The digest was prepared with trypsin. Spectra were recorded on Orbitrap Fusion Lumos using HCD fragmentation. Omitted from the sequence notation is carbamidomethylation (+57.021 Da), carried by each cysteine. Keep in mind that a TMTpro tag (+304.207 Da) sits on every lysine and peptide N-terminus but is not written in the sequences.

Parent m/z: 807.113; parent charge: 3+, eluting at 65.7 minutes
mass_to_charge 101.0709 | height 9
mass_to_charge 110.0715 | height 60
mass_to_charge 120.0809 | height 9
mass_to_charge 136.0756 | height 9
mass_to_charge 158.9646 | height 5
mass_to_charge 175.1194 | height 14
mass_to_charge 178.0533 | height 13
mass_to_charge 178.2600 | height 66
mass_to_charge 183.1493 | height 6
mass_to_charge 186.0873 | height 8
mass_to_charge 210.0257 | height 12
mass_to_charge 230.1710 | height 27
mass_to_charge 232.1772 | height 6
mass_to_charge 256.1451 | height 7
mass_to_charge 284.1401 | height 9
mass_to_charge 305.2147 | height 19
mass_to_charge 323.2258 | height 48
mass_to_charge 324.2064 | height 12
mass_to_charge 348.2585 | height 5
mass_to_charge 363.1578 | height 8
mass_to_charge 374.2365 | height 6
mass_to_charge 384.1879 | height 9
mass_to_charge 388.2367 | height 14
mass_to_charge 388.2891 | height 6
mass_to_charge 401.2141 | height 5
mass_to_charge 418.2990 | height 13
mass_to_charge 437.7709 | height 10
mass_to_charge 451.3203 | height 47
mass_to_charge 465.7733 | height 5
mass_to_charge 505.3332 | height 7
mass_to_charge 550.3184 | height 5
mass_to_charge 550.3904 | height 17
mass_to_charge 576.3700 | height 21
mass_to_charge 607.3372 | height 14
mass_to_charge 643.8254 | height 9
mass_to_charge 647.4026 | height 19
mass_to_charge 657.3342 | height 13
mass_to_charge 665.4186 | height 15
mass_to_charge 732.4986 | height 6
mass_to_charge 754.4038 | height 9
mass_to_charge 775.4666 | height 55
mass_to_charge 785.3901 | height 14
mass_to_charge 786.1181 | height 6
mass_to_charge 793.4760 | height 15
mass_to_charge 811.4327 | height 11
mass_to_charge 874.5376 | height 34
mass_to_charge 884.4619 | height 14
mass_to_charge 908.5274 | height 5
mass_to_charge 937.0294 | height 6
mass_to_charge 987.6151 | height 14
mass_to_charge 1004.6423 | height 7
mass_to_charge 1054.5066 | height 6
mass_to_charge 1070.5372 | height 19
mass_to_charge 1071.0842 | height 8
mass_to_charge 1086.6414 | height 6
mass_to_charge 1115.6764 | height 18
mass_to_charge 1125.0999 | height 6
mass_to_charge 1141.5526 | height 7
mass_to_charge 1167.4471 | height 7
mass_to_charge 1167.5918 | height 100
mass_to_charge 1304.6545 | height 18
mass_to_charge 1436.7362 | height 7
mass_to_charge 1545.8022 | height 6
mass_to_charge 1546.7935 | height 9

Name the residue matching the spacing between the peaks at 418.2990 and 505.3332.
The spacing of 87.0342 matches serine (S), whose residue mass is 87.0320.

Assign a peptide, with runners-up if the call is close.
LSAAQVLQHPWVQGQAPER 99%

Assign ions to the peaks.
mz,ion
101.07,Q immonium
110.07,H immonium
175.12,y1
186.09,int(QG)
256.15,int(PW-CO)
284.14,int(PW)
305.21,cleaved tag
384.19,y3-NH3
401.21,y3
418.30,b1
505.33,b2
576.37,b3
643.83,y11-H2O++
647.40,b4
657.33,y6
775.47,b5
785.39,y7
874.54,b6
884.46,y8
987.62,b7
1070.54,y9
1115.68,b8
1167.59,y10
1304.65,y11
1545.80,y13
1546.79,y13 iso1

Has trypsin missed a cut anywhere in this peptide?
Zero.